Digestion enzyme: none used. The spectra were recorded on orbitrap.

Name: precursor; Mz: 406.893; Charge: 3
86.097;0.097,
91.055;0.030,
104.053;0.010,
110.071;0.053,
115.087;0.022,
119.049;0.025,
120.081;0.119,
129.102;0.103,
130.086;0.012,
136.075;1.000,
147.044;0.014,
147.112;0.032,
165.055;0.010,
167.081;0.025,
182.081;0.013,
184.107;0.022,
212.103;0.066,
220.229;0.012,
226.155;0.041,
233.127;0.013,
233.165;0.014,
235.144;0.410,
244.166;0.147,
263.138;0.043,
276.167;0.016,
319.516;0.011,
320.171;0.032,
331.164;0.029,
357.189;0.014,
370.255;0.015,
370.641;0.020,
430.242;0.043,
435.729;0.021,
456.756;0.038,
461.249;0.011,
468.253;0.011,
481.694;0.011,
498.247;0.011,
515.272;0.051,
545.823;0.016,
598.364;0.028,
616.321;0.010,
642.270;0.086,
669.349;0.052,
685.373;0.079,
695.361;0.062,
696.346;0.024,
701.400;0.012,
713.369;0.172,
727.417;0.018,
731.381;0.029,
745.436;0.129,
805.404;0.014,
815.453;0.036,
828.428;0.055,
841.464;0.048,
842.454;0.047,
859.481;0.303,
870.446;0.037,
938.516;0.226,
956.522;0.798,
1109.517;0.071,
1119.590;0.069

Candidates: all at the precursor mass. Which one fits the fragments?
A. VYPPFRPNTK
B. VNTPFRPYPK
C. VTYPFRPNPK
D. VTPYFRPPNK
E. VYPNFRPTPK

Final answer: E, VYPNFRPTPK.

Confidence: firm
Fragment matches: y(1) 147.112, y(2) 244.166, y(5) 598.364, y(6) 745.436, y(7) 859.481, y(7)(2+) 430.242, y(8) 956.522, y(8)(3+) 319.516, y(9) 1119.590, b(2) 263.138, y(1)-H2O 129.102, y(1)-NH3 130.086, y(2)-H2O 226.155, y(6)-H2O 727.417, y(7)-H2O 841.464, y(7)-NH3 842.454, y(8)-H2O 938.516, a(2) 235.144, internal PN-CO 184.107, internal PN 212.103, internal PNFR 515.272, internal PNFRPT 713.369, imm F 120.081, imm Y 136.075